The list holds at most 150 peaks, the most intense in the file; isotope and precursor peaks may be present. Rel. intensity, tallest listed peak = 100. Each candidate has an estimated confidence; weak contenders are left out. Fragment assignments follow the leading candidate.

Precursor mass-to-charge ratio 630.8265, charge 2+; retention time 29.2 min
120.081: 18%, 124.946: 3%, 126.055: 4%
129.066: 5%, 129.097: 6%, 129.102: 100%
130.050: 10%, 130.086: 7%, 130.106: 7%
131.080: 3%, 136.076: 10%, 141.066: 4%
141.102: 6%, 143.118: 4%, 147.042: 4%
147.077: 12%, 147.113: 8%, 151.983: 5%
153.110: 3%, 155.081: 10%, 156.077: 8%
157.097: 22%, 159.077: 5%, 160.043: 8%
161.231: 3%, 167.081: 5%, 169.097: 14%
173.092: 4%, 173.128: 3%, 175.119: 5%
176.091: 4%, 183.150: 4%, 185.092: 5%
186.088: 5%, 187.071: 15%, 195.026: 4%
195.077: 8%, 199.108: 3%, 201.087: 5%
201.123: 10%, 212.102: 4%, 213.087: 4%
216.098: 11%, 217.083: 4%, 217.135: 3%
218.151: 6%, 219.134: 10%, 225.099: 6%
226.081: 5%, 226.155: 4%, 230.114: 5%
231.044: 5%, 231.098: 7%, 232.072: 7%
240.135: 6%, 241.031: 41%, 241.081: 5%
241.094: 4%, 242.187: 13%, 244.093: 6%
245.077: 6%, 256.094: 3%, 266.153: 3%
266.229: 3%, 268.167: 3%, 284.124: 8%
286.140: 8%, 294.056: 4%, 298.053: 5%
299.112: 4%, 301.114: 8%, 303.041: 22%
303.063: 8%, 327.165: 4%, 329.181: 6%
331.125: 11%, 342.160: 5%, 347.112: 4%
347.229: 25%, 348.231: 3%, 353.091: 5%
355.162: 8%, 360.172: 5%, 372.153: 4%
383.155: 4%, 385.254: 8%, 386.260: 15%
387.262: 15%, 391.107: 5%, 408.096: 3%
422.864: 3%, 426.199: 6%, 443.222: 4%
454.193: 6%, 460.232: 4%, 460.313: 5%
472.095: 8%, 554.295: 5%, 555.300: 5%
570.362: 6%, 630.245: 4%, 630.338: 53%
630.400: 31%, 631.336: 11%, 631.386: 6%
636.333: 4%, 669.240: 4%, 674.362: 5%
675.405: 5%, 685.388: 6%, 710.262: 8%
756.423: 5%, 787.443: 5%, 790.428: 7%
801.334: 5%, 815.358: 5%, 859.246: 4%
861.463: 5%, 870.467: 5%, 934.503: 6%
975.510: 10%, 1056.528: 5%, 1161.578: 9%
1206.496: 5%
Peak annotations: a2 at 129.102 | a2 isotope at 130.106 | b2 at 157.097 | y2-H2O at 201.123 | y2 at 219.134 | b3 at 286.140 | int. GEN at 301.114 | int. SQI at 329.181 | int. DSQ at 331.125 | y3 at 347.229 | y3 isotope at 348.231 | int. GENA at 372.153 | b4-NH3 at 383.155 | b5-NH3 at 454.193 | y4 at 460.313 | y5-H2O at 570.362 | y6 at 675.405 | y7 at 790.428 | b8 at 801.334 | y8 at 861.463 | y9 at 975.510 | y11 at 1161.578
Top candidate: VGENADSQIKLS (prob. 0.99)
PTMs: none | Elemental formula: C52H89N15O21 | Mass error: +2.1 ppm | Explained intensity: 27% | Cleavages seen: 9 of 11 | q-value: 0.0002 | Protein match: Histone H1.0 (H1-0, P07305) | Protein positions: 60-71 | Organism: Homo sapiens | Cleavage: one end was not made by the enzyme

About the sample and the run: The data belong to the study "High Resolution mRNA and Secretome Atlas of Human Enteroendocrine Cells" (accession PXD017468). The sample analysed here came from Homo sapiens. Conditioned medium collected 24 h after 10 µM forskolin stimulation; 10 kDa filtrate peptides desalted by C18 and SCX STAGE tips; nano-LC on Poroshell C18 (95 min gradient), Orbitrap HF-X, data-dependent top-15 HCD. Sample details: material: organoid conditioned medium; treatment: forskolin; dose: 10 µM; time: 24 h secretion after 5 days differentiation; extract: 10 kDa filtrate, endogenous peptides. Digested with trypsin. Dissociation method: HCD.